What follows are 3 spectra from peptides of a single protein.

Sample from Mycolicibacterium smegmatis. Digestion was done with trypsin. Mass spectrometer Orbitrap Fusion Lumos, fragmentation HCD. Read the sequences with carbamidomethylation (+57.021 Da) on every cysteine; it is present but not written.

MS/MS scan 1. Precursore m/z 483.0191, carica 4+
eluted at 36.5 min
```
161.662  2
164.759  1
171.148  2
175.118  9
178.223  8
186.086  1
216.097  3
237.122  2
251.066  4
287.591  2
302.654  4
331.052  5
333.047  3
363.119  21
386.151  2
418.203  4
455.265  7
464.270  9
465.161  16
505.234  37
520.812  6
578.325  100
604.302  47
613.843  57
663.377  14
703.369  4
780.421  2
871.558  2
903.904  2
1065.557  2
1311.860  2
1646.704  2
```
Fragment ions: 175.118 = y1, 418.203 = y3, 505.234 = y4, 604.302 = y5, 302.654 = y5(2+), 703.369 = y6, 464.270 = b8(2+), 520.812 = b9(2+), 578.325 = b10(2+), 613.843 = b11(2+), 663.377 = b12(2+), 455.265 = b8-H2O(2+), 216.097 = SQ internal
Peptide: RRELLATSLDAVVSQDR
Conf.: 0.99

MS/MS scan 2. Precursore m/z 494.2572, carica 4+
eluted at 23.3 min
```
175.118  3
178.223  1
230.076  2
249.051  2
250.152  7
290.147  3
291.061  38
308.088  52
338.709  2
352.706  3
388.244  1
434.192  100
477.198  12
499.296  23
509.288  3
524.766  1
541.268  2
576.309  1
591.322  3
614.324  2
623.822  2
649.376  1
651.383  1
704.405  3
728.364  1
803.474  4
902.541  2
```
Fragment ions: 175.118 = y1, 499.296 = y4, 250.152 = y4(2+), 614.324 = y5, 728.364 = y6, 591.322 = b5, 704.405 = b6, 352.706 = b6(2+), 803.474 = b7, 902.541 = b8, 509.288 = b9(2+), 623.822 = b11(2+)
Peptide: KPDHLIVVDNDNDPQVR
Conf.: 0.99

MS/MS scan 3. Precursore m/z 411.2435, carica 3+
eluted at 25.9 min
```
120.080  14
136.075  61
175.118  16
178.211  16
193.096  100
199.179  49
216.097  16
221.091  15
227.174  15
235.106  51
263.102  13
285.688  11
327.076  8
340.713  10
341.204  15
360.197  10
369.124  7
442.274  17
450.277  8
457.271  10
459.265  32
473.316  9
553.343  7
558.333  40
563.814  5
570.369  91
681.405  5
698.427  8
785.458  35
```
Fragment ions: 473.316 = y4, 570.369 = y5, 285.688 = y5(2+), 698.427 = y6, 785.458 = y7, 221.091 = b2, 553.343 = y5-NH3, 681.405 = y6-NH3, 341.204 = y6-NH3(2+), 193.096 = a2, 199.179 = LL-CO internal, 216.097 = SQ internal, 227.174 = LL internal, 136.075 = imm. Y
Peptide: GYLLSQPGLRK
Conf.: 0.99

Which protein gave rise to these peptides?
Galactofuranosyltransferase GlfT1 (glfT1, A0R5Z2).

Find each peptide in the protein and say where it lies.
RRELLATSLDAVVSQDR (16-32), KPDHLIVVDNDNDPQVR (33-49), GYLLSQPGLRK (252-262).

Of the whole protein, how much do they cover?
The protein has 302 residues and they cover 45 of them (15%).